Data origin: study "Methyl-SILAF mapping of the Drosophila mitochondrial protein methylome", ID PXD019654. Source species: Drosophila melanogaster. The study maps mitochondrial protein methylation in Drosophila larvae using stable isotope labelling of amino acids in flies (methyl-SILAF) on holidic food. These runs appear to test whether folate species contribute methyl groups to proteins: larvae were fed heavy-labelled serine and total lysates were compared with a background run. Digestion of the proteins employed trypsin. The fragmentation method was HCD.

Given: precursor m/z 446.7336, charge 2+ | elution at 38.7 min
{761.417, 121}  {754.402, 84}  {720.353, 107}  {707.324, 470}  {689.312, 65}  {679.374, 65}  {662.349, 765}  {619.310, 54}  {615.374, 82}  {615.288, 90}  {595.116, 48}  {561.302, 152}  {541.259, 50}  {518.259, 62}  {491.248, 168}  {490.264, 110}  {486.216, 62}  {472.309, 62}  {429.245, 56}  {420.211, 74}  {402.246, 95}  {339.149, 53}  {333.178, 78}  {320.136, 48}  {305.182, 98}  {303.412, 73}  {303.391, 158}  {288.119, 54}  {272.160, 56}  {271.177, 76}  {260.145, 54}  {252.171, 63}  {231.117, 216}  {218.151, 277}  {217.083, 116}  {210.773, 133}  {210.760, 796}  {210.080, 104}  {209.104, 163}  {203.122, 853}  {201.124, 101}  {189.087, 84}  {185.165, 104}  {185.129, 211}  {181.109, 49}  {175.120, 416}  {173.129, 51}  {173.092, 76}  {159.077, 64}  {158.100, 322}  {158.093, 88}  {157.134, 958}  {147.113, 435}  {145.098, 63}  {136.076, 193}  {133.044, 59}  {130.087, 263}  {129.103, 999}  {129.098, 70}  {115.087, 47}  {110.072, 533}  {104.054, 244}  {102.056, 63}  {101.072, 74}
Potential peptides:
* MVTAGQSAK (confidence 99%)
Calculated monoisotopic mass: 891.4484 Da
Explained intensity: 40%
Observed mass: 891.453 Da
Interpreted peaks: 129.103 -> y1-H2O; 203.122 -> a2; 662.349 -> y7; 147.113 -> y1; 218.151 -> y2; 130.087 -> y1-NH3; 104.054 -> Imm-M; 231.117 -> b2; 561.302 -> y6; 761.417 -> y8; 490.264 -> y5; 201.124 -> y2-NH3; 305.182 -> y3; 101.072 -> Imm-Q; 272.160 -> VTA internal